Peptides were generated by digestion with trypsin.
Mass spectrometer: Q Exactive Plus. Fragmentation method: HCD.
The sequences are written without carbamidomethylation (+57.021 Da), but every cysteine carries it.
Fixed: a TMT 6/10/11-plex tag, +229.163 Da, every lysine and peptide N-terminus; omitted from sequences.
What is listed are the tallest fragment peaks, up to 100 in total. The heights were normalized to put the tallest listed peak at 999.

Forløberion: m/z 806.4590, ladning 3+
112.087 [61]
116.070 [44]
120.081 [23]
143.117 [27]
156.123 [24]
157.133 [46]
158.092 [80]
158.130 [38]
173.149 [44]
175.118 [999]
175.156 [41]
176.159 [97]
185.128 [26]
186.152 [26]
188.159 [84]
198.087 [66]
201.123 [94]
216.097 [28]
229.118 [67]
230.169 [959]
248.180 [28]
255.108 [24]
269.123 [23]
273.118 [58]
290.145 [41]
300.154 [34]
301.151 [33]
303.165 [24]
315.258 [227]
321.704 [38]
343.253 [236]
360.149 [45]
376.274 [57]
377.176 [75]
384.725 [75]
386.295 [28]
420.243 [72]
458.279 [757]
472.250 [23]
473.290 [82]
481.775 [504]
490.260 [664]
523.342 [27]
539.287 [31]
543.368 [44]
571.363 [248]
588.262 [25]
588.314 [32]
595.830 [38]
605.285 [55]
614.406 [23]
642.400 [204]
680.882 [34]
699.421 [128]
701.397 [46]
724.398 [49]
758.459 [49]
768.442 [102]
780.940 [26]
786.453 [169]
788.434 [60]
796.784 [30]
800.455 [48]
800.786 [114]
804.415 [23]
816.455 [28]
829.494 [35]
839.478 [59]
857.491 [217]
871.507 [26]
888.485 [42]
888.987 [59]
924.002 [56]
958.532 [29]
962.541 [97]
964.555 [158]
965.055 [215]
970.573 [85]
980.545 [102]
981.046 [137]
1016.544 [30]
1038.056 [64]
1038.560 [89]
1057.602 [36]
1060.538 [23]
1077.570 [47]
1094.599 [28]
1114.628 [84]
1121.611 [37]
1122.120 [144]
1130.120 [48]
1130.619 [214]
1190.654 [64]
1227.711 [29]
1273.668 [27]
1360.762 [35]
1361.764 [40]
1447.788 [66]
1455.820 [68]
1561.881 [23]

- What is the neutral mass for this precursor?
  Taking the proton mass 1.00728 off the m/z and then multiplying by 3 gives 2416.355 Da.

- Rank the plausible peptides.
  #1 IDLAGSALSGILDKDLSDR - 99%

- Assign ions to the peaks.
  Imm-R-NH3 at 112.087, int. LA-CO at 157.133, y1-NH3 at 158.092, y1 at 175.118, int. LA at 185.128, int. AGS-H2O at 198.087, int. LS at 201.123, int. AGS at 216.097, int. DL at 229.118, whole tag at 230.169, y2-NH3 at 273.118, y2 at 290.145, int. DLA at 300.154, a1 at 315.258, b1 at 343.253, y3-NH3 at 360.149, y3 at 377.176, b2 at 458.279, y4-H2O at 472.250, int. DK at 473.290, y6^2 at 481.775, y4 at 490.260, y7^2 at 539.287, a3 at 543.368, b3 at 571.363, y5-NH3 at 588.262, int. DKD at 588.314, y8^2 at 595.830, y5 at 605.285, a4 at 614.406, b4 at 642.400, y10^2 at 680.882, b5 at 699.421, int. LDKD at 701.397, y11^2 at 724.398, a6 at 758.459, b6-H2O at 768.442, y12^2 at 780.940, b6 at 786.453, p-H2O^3 at 800.455, p-NH3^3 at 800.786, y13^2 at 816.455, a7 at 829.494, b7-H2O at 839.478, b7 at 857.491, y15^2 at 888.485, y15^2 iso1 at 888.987, y16^2 at 924.002, y6 at 962.541, b15^2 at 964.555, b15^2 iso1 at 965.055, b8 at 970.573, y17^2 at 980.545, y17^2 iso1 at 981.046, y18^2 at 1038.056, y18^2 iso1 at 1038.560, b9 at 1057.602, y7-NH3 at 1060.538, y7 at 1077.570, b10 at 1114.628, b18^2 at 1122.120, y8 at 1190.654, b11 at 1227.711, y10 at 1360.762, y10 iso1 at 1361.764, y11 at 1447.788, b13 at 1455.820